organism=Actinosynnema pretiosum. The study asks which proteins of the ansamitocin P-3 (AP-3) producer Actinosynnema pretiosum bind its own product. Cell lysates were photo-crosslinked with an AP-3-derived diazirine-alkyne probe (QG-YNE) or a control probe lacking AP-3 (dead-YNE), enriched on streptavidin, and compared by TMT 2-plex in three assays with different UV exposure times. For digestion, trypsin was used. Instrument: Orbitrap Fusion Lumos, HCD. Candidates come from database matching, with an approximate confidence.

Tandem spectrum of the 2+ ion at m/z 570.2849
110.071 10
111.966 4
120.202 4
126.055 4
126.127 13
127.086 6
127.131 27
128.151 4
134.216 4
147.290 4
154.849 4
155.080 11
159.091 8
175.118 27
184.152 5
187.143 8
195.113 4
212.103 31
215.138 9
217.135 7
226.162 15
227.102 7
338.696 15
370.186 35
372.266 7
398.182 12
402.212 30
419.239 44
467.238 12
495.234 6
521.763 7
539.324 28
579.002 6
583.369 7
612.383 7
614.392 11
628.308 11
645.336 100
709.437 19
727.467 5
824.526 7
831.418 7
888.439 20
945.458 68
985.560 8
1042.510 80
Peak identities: internal PG-CO = 127.09; internal PG = 155.08; imm. W = 159.09; y1 = 175.12; b2 = 195.11; internal PGG = 212.10; internal PE = 227.10; internal PGGW = 398.18; y3-NH3 = 402.21; y3 = 419.24; a5 = 467.24; b5 = 495.23; y9++ = 521.76; y5-NH3 = 628.31; y5 = 645.34; y6 = 831.42; y7 = 888.44; y8 = 945.46; y9 = 1042.51
Best match: PPGGWPEPFR
How sure: high, 99%
Theoretical neutral mass: 1138.5560 Da
Mass error: -0.6 ppm
Share of listed intensity explained: 64%
From protein: Pyruvate carboxylase (KCV87_26065, A0AA45R2K7)
Residues: 915-924
Species: Actinosynnema pretiosum
Measured neutral mass: 1138.555 Da
Termini: one end was not made by the enzyme